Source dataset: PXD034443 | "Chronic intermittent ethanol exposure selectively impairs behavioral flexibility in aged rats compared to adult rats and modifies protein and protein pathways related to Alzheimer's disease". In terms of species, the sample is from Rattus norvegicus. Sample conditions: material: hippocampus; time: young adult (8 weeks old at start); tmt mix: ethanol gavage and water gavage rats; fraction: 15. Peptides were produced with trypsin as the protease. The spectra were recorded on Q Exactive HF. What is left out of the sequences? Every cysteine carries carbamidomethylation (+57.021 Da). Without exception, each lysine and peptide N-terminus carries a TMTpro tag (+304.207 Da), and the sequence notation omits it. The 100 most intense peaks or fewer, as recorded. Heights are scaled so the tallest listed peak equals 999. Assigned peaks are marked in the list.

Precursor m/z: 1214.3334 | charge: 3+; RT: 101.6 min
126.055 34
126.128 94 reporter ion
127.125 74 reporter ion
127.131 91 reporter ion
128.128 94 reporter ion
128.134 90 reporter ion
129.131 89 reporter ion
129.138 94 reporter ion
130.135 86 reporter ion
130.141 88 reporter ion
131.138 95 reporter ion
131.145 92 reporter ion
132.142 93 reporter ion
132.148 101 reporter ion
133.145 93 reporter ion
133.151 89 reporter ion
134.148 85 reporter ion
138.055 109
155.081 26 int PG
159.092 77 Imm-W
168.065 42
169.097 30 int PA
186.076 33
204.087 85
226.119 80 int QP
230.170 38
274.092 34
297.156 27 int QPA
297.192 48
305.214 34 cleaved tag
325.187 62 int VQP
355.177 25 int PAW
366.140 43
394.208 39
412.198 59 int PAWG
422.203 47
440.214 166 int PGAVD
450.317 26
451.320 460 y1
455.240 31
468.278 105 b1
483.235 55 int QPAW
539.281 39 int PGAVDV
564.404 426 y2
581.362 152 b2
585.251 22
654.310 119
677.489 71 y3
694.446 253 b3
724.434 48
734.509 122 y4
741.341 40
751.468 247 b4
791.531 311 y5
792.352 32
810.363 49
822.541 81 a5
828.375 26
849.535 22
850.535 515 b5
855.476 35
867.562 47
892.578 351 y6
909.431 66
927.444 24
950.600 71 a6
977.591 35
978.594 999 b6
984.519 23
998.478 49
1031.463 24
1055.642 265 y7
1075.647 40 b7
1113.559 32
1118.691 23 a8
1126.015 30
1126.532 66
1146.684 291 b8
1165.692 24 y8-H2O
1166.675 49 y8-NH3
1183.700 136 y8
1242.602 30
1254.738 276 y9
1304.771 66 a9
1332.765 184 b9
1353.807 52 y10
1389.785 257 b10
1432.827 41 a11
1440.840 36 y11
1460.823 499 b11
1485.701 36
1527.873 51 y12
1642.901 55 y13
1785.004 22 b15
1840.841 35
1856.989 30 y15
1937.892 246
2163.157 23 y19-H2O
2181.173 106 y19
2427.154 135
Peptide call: YLLGVQPAWGAPGAVDVDSSVAQYTGGIIK (almost certain, 99%)
Calculated mass: 3639.9798 Da | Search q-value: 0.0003 | Order not fixed by the main ion series: P12-V15, D16-V17